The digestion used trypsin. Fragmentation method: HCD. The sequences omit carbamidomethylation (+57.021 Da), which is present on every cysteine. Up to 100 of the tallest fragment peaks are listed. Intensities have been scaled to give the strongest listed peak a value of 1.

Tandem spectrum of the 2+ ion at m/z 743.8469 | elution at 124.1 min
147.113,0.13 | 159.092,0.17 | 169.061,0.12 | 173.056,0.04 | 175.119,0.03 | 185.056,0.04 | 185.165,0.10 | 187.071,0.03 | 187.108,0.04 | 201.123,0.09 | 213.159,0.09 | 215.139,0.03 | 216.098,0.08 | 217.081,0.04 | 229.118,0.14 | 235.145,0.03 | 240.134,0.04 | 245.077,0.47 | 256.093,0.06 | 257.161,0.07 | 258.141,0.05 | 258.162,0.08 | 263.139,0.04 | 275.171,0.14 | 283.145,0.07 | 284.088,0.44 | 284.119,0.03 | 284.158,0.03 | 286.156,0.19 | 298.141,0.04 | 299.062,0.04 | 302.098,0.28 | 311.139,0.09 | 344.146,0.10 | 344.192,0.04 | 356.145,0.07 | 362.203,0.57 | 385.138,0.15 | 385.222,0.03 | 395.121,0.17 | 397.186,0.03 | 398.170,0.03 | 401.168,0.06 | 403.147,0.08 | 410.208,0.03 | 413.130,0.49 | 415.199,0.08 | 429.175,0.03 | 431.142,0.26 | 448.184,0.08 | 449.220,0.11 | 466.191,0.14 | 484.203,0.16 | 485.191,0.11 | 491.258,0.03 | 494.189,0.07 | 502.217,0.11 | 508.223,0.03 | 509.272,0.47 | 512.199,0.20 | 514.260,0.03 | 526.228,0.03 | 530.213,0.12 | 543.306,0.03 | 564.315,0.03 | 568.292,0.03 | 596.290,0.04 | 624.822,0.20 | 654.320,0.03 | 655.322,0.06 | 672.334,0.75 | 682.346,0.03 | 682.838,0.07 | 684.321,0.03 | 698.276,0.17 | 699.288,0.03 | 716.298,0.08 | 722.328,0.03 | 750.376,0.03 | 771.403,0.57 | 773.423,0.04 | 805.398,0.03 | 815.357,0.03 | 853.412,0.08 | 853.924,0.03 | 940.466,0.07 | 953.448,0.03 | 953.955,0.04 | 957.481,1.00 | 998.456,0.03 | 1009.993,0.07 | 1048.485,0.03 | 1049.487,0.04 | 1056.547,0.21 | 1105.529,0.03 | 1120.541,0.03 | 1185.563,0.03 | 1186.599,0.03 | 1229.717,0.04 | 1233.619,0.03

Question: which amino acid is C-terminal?
Lysine, symbol K.

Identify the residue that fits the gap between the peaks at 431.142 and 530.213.
The interval measures 99.071 and matches valine (V), residue mass 99.068.

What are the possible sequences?
EGDEVWVYFSQK, 99%

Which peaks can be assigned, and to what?
y7 957.481
y5 672.334
y6 771.403
y3 362.203
b4-H2O 413.130
y4 509.272
internal DE 245.077
b3-H2O 284.088
b3 302.098
b4 431.142
y8 1056.547
b5-H2O 512.199
internal VW 286.156
W immonium 159.092
b6-H2O 698.276
internal EV 229.118
y2 275.171
y1 147.113
b5 530.213
b2-H2O 169.061
a5 502.217
internal WVY 449.220
internal DEV 344.146
internal YF 311.139
internal EV-CO 201.123
internal EVW 415.199
a4 403.147
internal SQ 216.098
internal VW-CO 258.162
y2-H2O 257.161
internal YF-CO 283.145
internal GDEV 401.168
y2-NH3 258.141
y3-H2O 344.192
internal DE-CO 217.081
internal WVYF 596.290
internal VY 263.139
internal GD 173.056
internal EVW-H2O 397.186
internal YFSQ 526.228
b2 187.071
b7 815.357
internal YFS 398.170
internal VYF 410.208
internal VWV 385.222
y5-H2O 654.320
y4-H2O 491.258
internal VY-CO 235.145

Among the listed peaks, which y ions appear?
y1, y2, y3, y4, y5, y6, y7 and y8.